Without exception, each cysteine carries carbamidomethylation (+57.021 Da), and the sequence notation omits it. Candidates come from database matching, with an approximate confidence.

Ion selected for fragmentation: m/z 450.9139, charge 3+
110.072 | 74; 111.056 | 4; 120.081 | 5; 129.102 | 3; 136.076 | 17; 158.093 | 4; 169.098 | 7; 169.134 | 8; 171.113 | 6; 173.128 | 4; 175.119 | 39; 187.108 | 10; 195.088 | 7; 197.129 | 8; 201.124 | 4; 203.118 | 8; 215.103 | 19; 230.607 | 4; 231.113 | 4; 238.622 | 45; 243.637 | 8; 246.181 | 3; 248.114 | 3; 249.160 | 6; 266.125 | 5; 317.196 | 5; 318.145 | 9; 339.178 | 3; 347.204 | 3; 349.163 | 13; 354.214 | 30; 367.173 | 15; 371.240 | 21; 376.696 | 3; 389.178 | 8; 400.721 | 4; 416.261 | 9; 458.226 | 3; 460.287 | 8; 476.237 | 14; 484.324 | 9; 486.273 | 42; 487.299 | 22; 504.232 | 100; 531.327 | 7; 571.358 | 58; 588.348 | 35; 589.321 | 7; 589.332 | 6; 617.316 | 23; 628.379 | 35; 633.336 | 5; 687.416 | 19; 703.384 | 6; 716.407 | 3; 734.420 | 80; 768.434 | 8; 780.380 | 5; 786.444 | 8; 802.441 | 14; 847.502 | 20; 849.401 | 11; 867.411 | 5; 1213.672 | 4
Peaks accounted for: {"175.119": "y1", "371.240": "y3", "484.324": "y4", "571.358": "y5", "734.420": "y6", "847.502": "y7", "1213.672": "y11", "195.088": "b2", "266.125": "b3", "367.173": "b4", "504.232": "b5", "617.316": "b6", "780.380": "b7", "867.411": "b8", "158.093": "y1-NH3", "354.214": "y3-NH3", "716.407": "y6-H2O", "248.114": "b3-H2O", "349.163": "b4-H2O", "849.401": "b8-H2O", "339.178": "a4", "476.237": "a5", "589.321": "a6", "169.134": "int PV-CO", "173.128": "int SL-CO", "197.129": "int PV", "201.124": "int SL", "110.072": "imm H", "136.076": "imm Y"}
Interpretation: HGATHLYSLPVR - almost certain
Molecular formula: C61H95N19O16
Mass error: -0.4 ppm
Intensity explained: 60%
Bonds covered: 10 of 11
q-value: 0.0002
Source protein: Long-chain-fatty-acid--CoA ligase (lcfB1, A0ABY3YSN3)
Protein positions: 275-286
Observed mass: 1349.720 Da

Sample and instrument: Taxonomy: Streptomyces rimosus subsp. rimosus. Conditions of this sample: material: cells. Digestion enzyme: trypsin. Tandem mass spectra were obtained on Q Exactive HF. Multiply charged fragments may be listed at their singly charged m/z, since the data were charge-deconvoluted.